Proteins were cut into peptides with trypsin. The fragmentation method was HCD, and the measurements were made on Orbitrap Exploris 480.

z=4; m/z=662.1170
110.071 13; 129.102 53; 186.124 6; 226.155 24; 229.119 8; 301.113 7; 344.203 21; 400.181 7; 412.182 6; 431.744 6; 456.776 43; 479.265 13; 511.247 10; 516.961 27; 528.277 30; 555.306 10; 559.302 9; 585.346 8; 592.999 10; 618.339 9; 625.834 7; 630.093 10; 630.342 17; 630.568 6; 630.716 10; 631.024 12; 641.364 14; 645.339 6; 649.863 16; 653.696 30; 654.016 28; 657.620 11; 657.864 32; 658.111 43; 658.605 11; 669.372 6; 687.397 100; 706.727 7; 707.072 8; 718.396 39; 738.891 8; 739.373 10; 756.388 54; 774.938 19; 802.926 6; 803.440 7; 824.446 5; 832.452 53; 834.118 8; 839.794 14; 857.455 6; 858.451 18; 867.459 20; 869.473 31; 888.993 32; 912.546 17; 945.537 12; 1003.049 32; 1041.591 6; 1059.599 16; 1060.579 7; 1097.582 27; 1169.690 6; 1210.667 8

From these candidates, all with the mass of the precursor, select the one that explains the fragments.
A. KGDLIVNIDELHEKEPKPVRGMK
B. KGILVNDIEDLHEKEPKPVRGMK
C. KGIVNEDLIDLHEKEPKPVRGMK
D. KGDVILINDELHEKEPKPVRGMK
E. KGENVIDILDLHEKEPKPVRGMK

KGENVIDILDLHEKEPKPVRGMK, option E.

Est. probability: 0.99
Labelled peaks:
110.07 imm(H)
129.10 y1-18
186.12 b2
226.16 internal PK
229.12 internal ID
301.11 internal GEN
344.20 y6^2
400.18 internal GENV
412.18 b4-17
456.78 y8^2
479.27 y12^3
511.25 b5-17
516.96 y13^3
528.28 b5
555.31 y14^3
585.35 y10^2
593.00 y15^3
630.09 y22^4
630.34 y22^4+i
641.36 b6
649.86 y11^2
653.70 b17^3
657.62 precursor-18^4
657.86 precursor-17^4
658.11 precursor-17^4+i
687.40 y6
706.73 y18^3
718.40 y12^2
738.89 b13^2
756.39 b7
774.94 y13^2
832.45 y14^2
839.79 y22^3
858.45 b15-18^2
867.46 b15^2
869.47 b8
888.99 y15^2
912.55 y8
945.54 y16^2
1003.05 y17^2
1041.59 y9
1059.60 y18^2
1097.58 b10
1169.69 y10
1210.67 b11